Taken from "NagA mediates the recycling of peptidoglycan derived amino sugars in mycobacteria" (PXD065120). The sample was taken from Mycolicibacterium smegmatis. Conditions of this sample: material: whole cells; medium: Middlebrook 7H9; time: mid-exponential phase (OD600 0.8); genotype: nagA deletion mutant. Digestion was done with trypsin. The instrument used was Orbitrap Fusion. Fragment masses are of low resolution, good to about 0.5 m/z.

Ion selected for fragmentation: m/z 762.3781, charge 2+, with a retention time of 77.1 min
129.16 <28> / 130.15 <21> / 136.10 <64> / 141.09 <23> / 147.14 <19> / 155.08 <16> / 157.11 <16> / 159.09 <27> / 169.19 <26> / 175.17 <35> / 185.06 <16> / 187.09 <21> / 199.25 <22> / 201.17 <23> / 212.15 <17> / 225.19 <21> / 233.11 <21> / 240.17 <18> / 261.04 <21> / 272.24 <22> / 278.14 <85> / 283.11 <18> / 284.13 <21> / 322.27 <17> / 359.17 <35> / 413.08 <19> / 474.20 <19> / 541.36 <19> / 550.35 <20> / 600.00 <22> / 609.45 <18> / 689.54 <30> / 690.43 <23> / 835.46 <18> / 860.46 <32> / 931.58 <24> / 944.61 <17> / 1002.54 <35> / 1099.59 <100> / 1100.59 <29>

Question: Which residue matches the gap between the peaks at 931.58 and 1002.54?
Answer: The observed gap, 70.96, agrees with the residue mass of alanine (A), 71.04.

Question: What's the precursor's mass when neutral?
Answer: 1522.742 Da = 2 × (m/z − 1.00728).

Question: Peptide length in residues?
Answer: Peptide length = 14 residues.

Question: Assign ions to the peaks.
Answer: 175.17 (y1 +R); 359.17 (y3 +AL); 474.20 (y4 +D); 860.46 (y8); 931.58 (y9 +A); 1002.54 (y10 +A); 1099.59 (y11 +P); 550.35 (y11^2); 278.14 (b2 +YN); 157.11 (y1-H2O); 261.04 (b2-NH3); 1100.59 (y11 isotope)

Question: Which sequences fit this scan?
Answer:
  YNFPAAGLTDDALR | 99%

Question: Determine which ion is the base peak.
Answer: Peak m/z 1099.59 -> y11: the last 11 residues (PAAGLTDDALR), charge 1+.